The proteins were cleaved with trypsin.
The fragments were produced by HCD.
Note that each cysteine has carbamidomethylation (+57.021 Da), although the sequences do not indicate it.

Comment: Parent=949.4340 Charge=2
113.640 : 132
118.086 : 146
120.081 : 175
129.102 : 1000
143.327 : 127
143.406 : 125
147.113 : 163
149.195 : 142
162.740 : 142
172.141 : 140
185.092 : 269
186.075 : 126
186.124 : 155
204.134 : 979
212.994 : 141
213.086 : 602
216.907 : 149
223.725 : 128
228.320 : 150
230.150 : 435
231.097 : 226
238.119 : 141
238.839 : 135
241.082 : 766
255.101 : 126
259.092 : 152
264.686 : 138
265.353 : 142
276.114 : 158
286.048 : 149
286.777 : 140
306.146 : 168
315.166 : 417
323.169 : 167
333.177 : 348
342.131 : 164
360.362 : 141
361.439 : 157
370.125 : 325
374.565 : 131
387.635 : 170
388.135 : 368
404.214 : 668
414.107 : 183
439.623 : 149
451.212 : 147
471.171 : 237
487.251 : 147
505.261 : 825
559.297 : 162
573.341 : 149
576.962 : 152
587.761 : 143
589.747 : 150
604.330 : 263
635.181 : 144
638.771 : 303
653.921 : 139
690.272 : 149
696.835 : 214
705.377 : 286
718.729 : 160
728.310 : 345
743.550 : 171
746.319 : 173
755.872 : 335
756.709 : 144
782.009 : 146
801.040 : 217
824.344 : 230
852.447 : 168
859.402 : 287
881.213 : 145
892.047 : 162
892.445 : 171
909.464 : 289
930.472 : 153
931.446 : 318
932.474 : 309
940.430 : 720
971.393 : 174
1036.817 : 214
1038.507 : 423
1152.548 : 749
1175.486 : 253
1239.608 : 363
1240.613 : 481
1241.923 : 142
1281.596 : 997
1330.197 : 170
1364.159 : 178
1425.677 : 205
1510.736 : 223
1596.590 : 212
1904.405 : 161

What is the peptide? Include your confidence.
1. [+42.0106]-SEETKENEGFTVTAEGK, 99%

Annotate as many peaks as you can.
129.102 is y1-H2O | 1281.596 is y12 | 204.134 is y2 | 505.261 is y5 | 241.082 is b2-H2O | 1152.548 is y11 | 940.430 is precursor-H2O 2+ | 404.214 is y4 | 230.150 is int. TK | 1038.507 is y10 | 315.166 is y3-H2O | 388.135 is b3 | 333.177 is y3 | 728.310 is b6-H2O | 755.872 is y14 2+ | 370.125 is b3-H2O | 638.771 is b11-H2O 2+ | 909.464 is y9 | 705.377 is y7 | 604.330 is y6 | 1175.486 is b10-H2O | 471.171 is b4-H2O | 231.097 is a2 | 1510.736 is y14 | 696.835 is y13-NH3 2+ | 120.081 is imm F | 971.393 is b8-H2O | 746.319 is b6 | 892.445 is y9-NH3 | 306.146 is int. GFT | 852.447 is y8 | 147.113 is y1 | 186.124 is y2-H2O | 259.092 is b2 | 487.251 is y5-H2O

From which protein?
Complement C3 (C3, P01024), residues 1321 to 1337.

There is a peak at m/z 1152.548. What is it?
It is y11 at m/z 1152.548: the last 11 residues (NEGFTVTAEGK), charge 1+.